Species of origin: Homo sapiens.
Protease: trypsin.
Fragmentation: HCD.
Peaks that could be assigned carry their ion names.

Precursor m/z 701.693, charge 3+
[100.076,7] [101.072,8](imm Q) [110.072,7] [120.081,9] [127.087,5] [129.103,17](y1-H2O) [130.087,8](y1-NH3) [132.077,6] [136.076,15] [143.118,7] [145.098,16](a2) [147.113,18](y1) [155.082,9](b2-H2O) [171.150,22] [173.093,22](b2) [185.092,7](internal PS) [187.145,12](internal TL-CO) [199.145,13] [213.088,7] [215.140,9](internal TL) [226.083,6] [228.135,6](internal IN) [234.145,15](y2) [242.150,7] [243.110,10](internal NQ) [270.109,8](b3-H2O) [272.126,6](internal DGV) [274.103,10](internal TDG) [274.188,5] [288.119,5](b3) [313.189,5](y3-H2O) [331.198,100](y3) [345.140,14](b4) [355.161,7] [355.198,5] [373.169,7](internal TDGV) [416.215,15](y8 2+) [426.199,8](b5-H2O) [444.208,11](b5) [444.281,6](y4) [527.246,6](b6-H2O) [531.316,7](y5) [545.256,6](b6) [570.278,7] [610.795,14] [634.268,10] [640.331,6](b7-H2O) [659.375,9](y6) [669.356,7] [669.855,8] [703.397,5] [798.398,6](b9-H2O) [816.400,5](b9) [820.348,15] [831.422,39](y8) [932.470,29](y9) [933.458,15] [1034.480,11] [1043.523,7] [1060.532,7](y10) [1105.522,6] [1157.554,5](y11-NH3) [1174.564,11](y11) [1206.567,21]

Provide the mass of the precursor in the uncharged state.
2102.057 Da; that is (m/z − 1.00728) times 3.

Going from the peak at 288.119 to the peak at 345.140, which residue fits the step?
The residue matching the gap of 57.021 is glycine (G), residue mass 57.021.

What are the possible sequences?
ATDGVTLTGINQTGDQSLPSK [0.99]

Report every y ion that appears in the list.
y1, y2, y3, y4, y5, y6, y8, y9, y10 and y11.

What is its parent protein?
Protein kinase C and casein kinase substrate in neurons protein 2 (PACSIN2, Q9UNF0), residues 320 to 340.

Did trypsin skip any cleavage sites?
No site was missed.

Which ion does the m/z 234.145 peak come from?
The signal at m/z 234.145 corresponds to y2, namely the last 2 residues (SK), charge 1+.